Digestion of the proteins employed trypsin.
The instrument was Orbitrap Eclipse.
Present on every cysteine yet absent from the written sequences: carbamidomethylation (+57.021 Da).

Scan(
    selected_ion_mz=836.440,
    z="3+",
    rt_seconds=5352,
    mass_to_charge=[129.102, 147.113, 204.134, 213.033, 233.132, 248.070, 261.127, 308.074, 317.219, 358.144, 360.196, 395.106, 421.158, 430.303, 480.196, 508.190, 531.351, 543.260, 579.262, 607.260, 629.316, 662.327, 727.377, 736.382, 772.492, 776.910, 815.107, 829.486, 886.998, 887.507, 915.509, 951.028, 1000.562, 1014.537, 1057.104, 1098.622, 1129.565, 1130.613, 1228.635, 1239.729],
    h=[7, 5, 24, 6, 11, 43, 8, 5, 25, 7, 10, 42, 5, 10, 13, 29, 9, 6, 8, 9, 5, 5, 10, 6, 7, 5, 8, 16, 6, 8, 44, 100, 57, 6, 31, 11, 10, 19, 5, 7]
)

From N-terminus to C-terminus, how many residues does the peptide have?
Residue count: 23.

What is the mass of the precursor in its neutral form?
The value is 2506.298 Da, the product of (m/z − 1.00728) and 3.

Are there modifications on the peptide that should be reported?
Yes, namely oxidation on M3.

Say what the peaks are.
{"147.113": "y_1 +K", "204.134": "y_2 +G", "317.219": "y_3 +L", "430.303": "y_4 +I", "531.351": "y_5 +T", "772.492": "y_7 +QL", "1239.729": "y_12", "829.486": "y_15^2+ +VYR", "886.998": "y_16^2+ +D", "915.509": "y_17^2+ +G", "951.028": "y_18^2+ +A", "1000.562": "y_19^2+ +V", "1057.104": "y_20^2+ +L", "1130.613": "y_21^2+ +M(ox)", "248.070": "b_2 +SC", "395.106": "b_3 +M(ox)", "508.190": "b_4 +L", "607.260": "b_5 +V", "129.102": "y_1-18", "1098.622": "y_21-64^2+", "543.260": "b_5-64", "480.196": "a_4", "579.262": "a_5", "815.107": "parent-64^3+", "233.132": "int(M(ox)L-28)", "261.127": "int(M(ox)L)", "308.074": "int(CM(ox))", "360.196": "int(M(ox)LV)", "421.158": "int(CM(ox)L)", "887.507": "y_16^2+ M+1"}

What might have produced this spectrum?
* SCM(ox)LVAGDVYRPAAIDQLTILGK [99%]

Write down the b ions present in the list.
b2, b3, b4 and b5.

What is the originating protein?
signal-recognition-particle GTPase (KIW84_031312, A0A9D4XQV9, Pisum sativum), residues 201 to 223 (shared; other genes: 1).

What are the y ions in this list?
y1, y2, y3, y4, y5, y7, y12, y15, y16, y17, y18, y19, y20 and y21.

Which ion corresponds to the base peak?
The ion y_18^2+ accounts for m/z 951.028: the last 18 residues (AGDVYRPAAIDQLTILGK), charge 2+.